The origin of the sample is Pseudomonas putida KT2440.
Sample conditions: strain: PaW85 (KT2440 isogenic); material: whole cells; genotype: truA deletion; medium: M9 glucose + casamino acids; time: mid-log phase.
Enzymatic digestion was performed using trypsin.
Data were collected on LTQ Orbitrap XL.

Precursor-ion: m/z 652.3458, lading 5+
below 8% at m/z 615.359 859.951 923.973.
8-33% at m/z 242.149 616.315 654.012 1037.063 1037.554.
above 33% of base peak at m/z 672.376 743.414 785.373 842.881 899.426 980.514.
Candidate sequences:
1) LQVIVDHALKGEHYDQLIAADNAAGNQVVR (likely, 80%)
2) IQVIVDHALKGEHYDQLIAADNAAGNQVVR (unlikely, 10%)
The sequence fits with Ile and with Leu.
Neutral mass: 3256.693 Da
Ions assigned under the best match:
- y6, 672.376
- y7, 743.414
- b17++, 980.514
- b2, 242.149
- b17+++, 654.012
- b16+++, 616.315
- b18++, 1037.063
- b16++, 923.973
- y5, 615.359
- b15++, 859.951